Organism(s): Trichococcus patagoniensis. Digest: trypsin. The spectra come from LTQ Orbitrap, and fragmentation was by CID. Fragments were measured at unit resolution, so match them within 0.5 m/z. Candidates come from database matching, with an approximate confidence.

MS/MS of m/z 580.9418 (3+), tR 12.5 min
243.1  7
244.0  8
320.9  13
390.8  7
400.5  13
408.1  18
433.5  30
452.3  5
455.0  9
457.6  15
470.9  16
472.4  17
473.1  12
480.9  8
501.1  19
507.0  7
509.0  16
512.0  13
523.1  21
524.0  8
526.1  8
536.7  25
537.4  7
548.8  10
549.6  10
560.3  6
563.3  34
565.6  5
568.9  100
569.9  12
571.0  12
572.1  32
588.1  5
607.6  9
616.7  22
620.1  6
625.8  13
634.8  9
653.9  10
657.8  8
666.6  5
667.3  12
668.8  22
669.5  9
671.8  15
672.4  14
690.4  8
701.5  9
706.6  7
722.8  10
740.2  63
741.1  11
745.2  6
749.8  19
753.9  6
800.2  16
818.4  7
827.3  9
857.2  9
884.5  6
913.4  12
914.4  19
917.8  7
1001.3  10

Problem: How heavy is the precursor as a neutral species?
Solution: That works out to 1739.804 Da: (m/z − 1.00728) × 3.

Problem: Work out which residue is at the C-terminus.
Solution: That is lysine (K).

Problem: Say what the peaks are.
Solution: 243.1: b(2); 320.9: y(3); 408.1: y(4); 455.0: b(4)-H2O; 457.6: y(9)++; 470.9: b(10)++; 473.1: b(4); 501.1: y(10)++; 509.0: y(5); 536.7: y(11)++; 616.7: b(12)++; 634.8: y(13)++; 667.3: b(13)++; 740.2: b(7); 741.1: b(7) 13C; 745.2: b(15)-H2O++; 749.8: y(15)++; 800.2: y(7); 827.3: b(8); 857.2: y(8); 914.4: y(9); 1001.3: y(10)

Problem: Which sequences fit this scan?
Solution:
1. NQTEPVASGGQYTSSSK	99%

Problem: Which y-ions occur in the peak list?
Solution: y3, y4, y5, y7, y8, y9, y10, y11, y13 and y15.

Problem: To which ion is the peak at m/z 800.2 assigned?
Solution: That peak, m/z 800.2, is y(7): the last 7 residues (QYTSSSK), charge 1+.

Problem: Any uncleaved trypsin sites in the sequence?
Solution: Missed sites: 0.

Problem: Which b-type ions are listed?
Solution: b2, b4, b7, b8, b10, b12 and b13.